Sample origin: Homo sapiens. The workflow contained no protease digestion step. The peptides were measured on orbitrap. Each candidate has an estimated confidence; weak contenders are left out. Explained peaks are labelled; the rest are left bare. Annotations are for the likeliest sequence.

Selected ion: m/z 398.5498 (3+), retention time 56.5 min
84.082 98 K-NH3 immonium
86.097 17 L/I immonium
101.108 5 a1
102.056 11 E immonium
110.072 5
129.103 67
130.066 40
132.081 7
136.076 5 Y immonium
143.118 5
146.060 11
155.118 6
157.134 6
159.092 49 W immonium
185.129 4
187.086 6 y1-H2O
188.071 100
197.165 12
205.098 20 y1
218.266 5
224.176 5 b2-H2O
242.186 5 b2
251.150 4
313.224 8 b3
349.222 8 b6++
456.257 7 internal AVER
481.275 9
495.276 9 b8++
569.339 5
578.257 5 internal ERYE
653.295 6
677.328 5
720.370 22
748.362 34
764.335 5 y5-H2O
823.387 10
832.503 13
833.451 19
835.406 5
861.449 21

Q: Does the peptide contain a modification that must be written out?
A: Negative.

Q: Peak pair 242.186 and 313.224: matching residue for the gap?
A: The spacing comes out at 71.038. That corresponds to alanine (A), residue mass 71.037.

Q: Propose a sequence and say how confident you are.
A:
1) KLAVERYEW: near certain

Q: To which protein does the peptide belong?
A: Lysine-specific demethylase 6A (KDM6A, O15550), residues 1250 to 1258 (other genes whose proteins hold it: 1).

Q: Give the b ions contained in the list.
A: b2, b3, b6 and b8.

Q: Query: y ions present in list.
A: y1.

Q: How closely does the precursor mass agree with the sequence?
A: m/z (calc) = 398.5486; error = +2.9 ppm.